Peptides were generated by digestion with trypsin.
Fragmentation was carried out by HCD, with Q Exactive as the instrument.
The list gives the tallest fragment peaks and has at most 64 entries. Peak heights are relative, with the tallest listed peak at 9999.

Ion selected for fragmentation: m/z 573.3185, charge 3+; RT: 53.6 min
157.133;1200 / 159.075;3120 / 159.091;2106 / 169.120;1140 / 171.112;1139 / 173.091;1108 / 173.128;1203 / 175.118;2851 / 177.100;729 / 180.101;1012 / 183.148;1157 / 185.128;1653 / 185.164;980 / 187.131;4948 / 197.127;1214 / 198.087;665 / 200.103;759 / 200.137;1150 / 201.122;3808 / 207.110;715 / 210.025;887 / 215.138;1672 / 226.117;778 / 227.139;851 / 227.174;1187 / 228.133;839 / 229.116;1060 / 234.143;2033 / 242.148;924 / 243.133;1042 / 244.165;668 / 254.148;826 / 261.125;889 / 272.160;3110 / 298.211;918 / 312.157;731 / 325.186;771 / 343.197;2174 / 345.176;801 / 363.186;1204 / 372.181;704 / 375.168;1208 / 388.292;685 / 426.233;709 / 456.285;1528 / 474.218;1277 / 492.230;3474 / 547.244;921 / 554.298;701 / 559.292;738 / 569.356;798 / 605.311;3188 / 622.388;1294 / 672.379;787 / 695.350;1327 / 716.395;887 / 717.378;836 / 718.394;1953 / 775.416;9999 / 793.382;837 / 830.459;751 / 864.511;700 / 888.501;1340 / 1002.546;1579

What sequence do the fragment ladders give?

The 3+ precursor at m/z 573.3185 corresponds to a neutral mass of 1716.934 Da.

y ions, from the C-terminus, starting at water plus a proton (19.018):
y2 234.143: +215.125 = tentatively K + S, order unknown
y3 363.186: +129.043 = E
y4 492.230: +129.044 = E
y5 605.311: +113.081 = L/I
y6 718.394: +113.083 = L/I
y7 775.416: +57.022 = G
y8 888.501: +113.085 = L/I
y9 1002.546: +114.045 = N
Step from the last y ion to MH+: 715.39 = residues left unassigned

Starting from a proton (1.007), the b series reads from the N-terminus:
b2 159.075: +158.068 = tentatively A + S, or G + T, order unknown
b3 272.160: +113.085 = L/I
b4 343.197: +71.037 = A
b5 456.285: +113.088 = L/I
b6 569.356: +113.071 = L/I
b7 716.395: +147.039 = M(+15.99)

These singly charged ions give only part of the sequence: [gap 158.068]LALLM(+15.99)NLGLLEE[gap 215.125]. L stands for leucine or isoleucine, which have the same mass.

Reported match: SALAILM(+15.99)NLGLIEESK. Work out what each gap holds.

- SA: calculated 158.069, observed 158.068
- SK: calculated 215.127, observed 215.125
The whole peptide comes to 1716.933 Da, against 1716.934 measured.

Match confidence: 99%
Matched peaks:
775.416 → y7+
492.230 → y4+
605.311 → y5+
159.075 → b2+
272.160 → b3+
343.197 → b4+
234.143 → y2+
718.394 → y6+
215.138 → internal-IE-CO
185.128 → internal-AL
1002.546 → y9+
456.285 → b5+
888.501 → y8+
474.218 → y4-H2O+
375.168 → internal-LM(+15.99)N
363.186 → y3+
157.133 → internal-AL-CO
227.174 → internal-IL
200.137 → internal-NL-CO
171.112 → internal-LG
173.091 → y3-H2O++
243.133 → internal-IE
298.211 → internal-LAI
261.125 → internal-LM(+15.99)
716.395 → b7+
228.133 → internal-NL
254.148 → b3-H2O+
345.176 → y3-H2O+
569.356 → b6+
325.186 → b4-H2O+
244.165 → a3+